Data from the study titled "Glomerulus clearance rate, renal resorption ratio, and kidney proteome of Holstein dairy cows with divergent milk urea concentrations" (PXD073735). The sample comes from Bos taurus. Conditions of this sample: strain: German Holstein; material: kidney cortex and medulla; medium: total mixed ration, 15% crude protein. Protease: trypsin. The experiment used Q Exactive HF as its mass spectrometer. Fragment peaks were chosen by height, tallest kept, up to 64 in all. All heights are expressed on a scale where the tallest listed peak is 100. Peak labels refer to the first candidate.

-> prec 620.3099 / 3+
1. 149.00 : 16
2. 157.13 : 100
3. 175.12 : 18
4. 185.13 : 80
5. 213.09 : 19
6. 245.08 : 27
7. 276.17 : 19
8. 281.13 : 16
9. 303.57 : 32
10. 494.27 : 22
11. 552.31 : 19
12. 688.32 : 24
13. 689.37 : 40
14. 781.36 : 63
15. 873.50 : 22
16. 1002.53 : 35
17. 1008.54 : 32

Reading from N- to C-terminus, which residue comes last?
R, arginine.

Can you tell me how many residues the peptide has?
Residues: 16.

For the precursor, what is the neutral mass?
(m/z − 1.00728) × 3 = 1857.908 Da.

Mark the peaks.
157.13: a2, 175.12: y1, 185.13: b2, 245.08: int. ED, 276.17: y2, 552.31: y4, 688.32: y11^2, 689.37: y5, 781.36: y13^2, 873.50: y7, 1002.53: y8

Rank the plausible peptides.
ALLGEEDEEALHYLTR
Probability: 99%

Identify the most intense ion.
The signal at m/z 157.13 is annotated a2: the first 2 residues (AL), charge 1+, minus CO.